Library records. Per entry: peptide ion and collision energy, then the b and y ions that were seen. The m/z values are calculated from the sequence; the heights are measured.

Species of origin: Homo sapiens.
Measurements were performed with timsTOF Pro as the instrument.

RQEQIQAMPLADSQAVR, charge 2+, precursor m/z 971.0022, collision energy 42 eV
pic 414.210 / 87 = b3
pic 542.268 / 88 = b4
pic 560.315 / 100 = y5
pic 783.411 / 66 = b6
pic 854.448 / 14 = b7
pic 956.516 / 31 = y9
pic 985.488 / 31 = b8
pic 1087.556 / 16 = y10
pic 1286.652 / 27 = y12
pic 1381.689 / 13 = b12

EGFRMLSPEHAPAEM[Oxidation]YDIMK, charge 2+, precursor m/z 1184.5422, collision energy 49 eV
pic 278.153 / 22 = y2
pic 391.237 / 31 = y3
pic 734.365 / 13 = b6
pic 1113.495 / 14 = y9
pic 1184.533 / 43 = y10
pic 1184.552 / 100 = b10

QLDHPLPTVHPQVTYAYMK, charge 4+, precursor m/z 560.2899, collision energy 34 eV
pic 242.150 / 8 = b2
pic 278.153 / 100 = y2
pic 357.177 / 47 = b3
pic 441.217 / 53 = y3
pic 494.236 / 22 = b4
pic 502.250 / 21 = y8 2+
pic 512.254 / 81 = y4
pic 550.776 / 41 = y9 2+
pic 591.289 / 23 = b5
pic 618.330 / 59 = b11 2+
pic 619.305 / 40 = y10 2+
pic 668.840 / 11 = y11 2+
pic 675.317 / 52 = y5
pic 719.363 / 46 = y12 2+
pic 767.890 / 23 = y13 2+
pic 776.365 / 9 = y6
pic 782.418 / 8 = b14 2+
pic 801.425 / 35 = b7
pic 875.433 / 33 = y7
pic 899.468 / 36 = b16 2+
pic 902.473 / 19 = b8
pic 1100.545 / 19 = y9

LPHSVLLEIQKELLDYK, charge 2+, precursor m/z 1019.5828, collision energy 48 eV
pic 310.176 / 22 = y2
pic 348.203 / 100 = b3
pic 425.203 / 43 = y3
pic 435.235 / 41 = b4
pic 534.303 / 69 = b5
pic 538.287 / 65 = y4
pic 647.388 / 66 = b6
pic 651.371 / 39 = y5
pic 760.472 / 63 = b7
pic 889.514 / 21 = b8
pic 908.509 / 42 = y7
pic 1002.598 / 62 = b9
pic 1036.567 / 60 = y8
pic 1149.651 / 29 = y9
pic 1278.694 / 21 = y10
pic 1391.778 / 10 = y11
pic 1504.862 / 40 = y12
pic 1603.931 / 20 = y13

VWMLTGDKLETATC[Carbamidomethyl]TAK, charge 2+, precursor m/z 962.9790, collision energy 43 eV
pic 286.155 / 67 = b2
pic 417.195 / 100 = b3
pic 479.228 / 99 = y4
pic 530.280 / 29 = b4
pic 580.276 / 32 = y5
pic 631.327 / 75 = b5
pic 752.361 / 51 = y7
pic 881.403 / 49 = y8
pic 931.471 / 54 = b8
pic 994.487 / 16 = y9
pic 1173.597 / 62 = b10
pic 1237.609 / 33 = y11
pic 1294.631 / 14 = y12

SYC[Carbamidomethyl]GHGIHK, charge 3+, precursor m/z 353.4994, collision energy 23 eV
pic 284.172 / 54 = y2
pic 296.172 / 32 = y5 2+
pic 324.682 / 100 = y6 2+
pic 397.256 / 53 = y3
pic 404.698 / 36 = y7 2+
pic 454.277 / 77 = y4
pic 486.229 / 57 = y8 2+
pic 591.336 / 43 = y5
pic 648.358 / 26 = y6
pic 662.235 / 67 = b6